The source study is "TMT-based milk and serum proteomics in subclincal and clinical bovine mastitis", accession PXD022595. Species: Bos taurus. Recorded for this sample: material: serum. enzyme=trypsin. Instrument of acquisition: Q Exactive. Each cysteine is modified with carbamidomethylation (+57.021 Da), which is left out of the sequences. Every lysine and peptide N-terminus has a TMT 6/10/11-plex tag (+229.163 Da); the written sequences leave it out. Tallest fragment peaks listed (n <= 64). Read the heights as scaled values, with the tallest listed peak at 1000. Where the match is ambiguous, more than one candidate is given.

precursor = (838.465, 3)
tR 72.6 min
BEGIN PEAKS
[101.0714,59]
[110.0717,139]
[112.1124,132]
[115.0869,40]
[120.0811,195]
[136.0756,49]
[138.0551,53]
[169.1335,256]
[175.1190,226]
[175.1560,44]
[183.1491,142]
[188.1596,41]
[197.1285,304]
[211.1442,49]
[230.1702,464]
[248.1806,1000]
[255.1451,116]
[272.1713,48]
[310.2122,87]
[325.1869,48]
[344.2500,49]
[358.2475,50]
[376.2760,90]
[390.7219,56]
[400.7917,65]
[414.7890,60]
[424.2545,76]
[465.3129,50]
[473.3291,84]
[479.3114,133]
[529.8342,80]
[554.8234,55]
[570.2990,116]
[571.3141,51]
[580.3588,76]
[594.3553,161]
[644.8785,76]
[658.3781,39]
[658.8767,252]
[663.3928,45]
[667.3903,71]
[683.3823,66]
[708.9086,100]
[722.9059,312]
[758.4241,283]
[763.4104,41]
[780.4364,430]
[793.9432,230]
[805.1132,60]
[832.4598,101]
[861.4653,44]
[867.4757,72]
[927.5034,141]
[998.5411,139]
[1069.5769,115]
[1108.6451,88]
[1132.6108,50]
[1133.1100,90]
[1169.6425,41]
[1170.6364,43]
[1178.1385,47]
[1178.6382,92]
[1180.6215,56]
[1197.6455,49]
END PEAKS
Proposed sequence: KQLETEEQAAFPLGGPSPR
ID confidence: almost certain
Modified residues: only the fixed ones; Bonds covered: 14 of 18; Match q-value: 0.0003; Taxon: Bos taurus; Neutral mass: 2512.373 Da
Annotated peaks:
m/z 230.17: whole tag
m/z 780.44: y8
m/z 722.91: b8^2+
m/z 758.42: b9^2+
m/z 658.88: b7^2+
m/z 793.94: b10^2+
m/z 175.12: y1
m/z 120.08: F immonium
m/z 594.36: b6^2+
m/z 183.15: int. PL-28
m/z 927.50: y9
m/z 998.54: y10
m/z 479.31: b4^2+
m/z 570.30: y6
m/z 255.15: y2-17
m/z 1069.58: y11
m/z 832.46: precursor-18^3+
m/z 529.83: b5^2+
m/z 867.48: b11^2+
m/z 683.38: y7
m/z 414.79: b3^2+
m/z 101.07: Q immonium
m/z 390.72: y8^2+
m/z 1180.62: y12-17
m/z 358.25: b2^2+
m/z 211.14: int. PL
m/z 1197.65: y12
m/z 325.19: int. PLGG
m/z 272.17: y2
m/z 763.41: y8-17